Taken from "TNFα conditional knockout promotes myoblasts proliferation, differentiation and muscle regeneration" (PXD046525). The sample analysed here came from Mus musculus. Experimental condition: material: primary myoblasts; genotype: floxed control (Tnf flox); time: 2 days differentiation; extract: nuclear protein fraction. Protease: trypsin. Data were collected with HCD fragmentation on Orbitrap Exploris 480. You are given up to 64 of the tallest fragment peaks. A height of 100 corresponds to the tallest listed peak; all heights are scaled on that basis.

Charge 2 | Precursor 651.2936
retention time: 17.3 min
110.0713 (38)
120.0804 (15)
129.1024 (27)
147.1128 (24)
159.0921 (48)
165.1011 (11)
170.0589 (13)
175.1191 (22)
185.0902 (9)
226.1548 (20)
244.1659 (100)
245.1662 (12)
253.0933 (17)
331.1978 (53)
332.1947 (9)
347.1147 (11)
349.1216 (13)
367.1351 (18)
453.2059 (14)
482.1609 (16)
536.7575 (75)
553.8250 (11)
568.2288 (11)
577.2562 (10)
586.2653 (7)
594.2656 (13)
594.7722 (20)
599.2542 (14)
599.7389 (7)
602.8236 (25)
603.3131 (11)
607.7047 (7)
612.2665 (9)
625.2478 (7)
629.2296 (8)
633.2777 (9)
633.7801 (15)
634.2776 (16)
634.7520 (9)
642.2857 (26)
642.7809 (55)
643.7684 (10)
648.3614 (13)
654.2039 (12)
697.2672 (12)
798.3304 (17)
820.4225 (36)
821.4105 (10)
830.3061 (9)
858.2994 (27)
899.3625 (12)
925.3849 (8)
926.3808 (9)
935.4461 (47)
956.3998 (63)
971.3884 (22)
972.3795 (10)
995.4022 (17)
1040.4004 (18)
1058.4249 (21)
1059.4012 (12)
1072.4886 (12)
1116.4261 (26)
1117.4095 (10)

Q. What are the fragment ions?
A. y2 244.17, y10^2 536.76, prec-NH3^2 642.78, y3 331.20, y9 935.45, imm(H) 110.07, y8 820.42, y1-H2O 129.10, b8 858.30, prec-H2O^2 642.29, y1 147.11, b9 971.39, b10 1058.42, y2-H2O 226.15, b10-H2O 1040.40, b3 367.14, int DH 253.09, b4 482.16, imm(F) 120.08, y6 648.36, y11^2 594.27, b3-H2O 349.12, y10 1072.49, b6 654.20, b7-H2O^2 347.11, int SP 185.09, a8 830.31

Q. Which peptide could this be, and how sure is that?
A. NDHN[Deamidated]GDGFISPK
Confidence: near certain, 99%
Runners-up: -

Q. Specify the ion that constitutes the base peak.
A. m/z 244.1659: y2, the last 2 residues (PK), charge 1+.

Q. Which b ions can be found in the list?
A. b3, b4, b6, b8, b9 and b10.